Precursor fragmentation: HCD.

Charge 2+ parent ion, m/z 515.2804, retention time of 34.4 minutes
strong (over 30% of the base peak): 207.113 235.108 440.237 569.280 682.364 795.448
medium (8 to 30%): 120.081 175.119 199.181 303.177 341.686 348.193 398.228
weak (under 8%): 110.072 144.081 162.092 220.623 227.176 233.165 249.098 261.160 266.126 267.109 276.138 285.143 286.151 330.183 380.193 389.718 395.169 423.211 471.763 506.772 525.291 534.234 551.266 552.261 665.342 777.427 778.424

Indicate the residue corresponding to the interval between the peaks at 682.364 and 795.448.
Between the peaks lies a gap of 113.084, matching leucine or isoleucine (L/I), for which the residue mass is 113.084.

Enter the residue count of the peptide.
It has 8 residues.

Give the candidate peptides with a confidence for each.
SFLIEHQR
Reliability: 99%
Close rivals: none close

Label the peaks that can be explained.
175.119 (y1), 303.177 (y2), 440.237 (y3), 569.280 (y4), 285.143 (y4²⁺), 682.364 (y5), 341.686 (y5²⁺), 795.448 (y6), 398.228 (y6²⁺), 471.763 (y7²⁺), 235.108 (b2), 348.193 (b3), 286.151 (y2-NH3), 423.211 (y3-NH3), 551.266 (y4-H2O), 276.138 (y4-H2O²⁺), 665.342 (y5-NH3), 778.424 (y6-NH3), 389.718 (y6-NH3²⁺), 330.183 (b3-H2O), 207.113 (a2), 199.181 (int. LI-CO), 227.176 (int. LI), 233.165 (int. FL-CO), 249.098 (int. EH-H2O), 261.160 (int. FL), 266.126 (int. HQ), 267.109 (int. EH), 380.193 (int. IEH), 395.169 (int. EHQ), 110.072 (immonium H), 120.081 (immonium F)

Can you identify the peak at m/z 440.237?
The signal at m/z 440.237 corresponds to y3, namely the last 3 residues (HQR), charge 1+.

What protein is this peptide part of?
Zinc finger protein 189 (ZNF189, O75820), residues 357 to 364 (not unique: other genes encoding it, 3).

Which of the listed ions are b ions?
b2 and b3.

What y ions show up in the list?
y1, y2, y3, y4, y5, y6 and y7.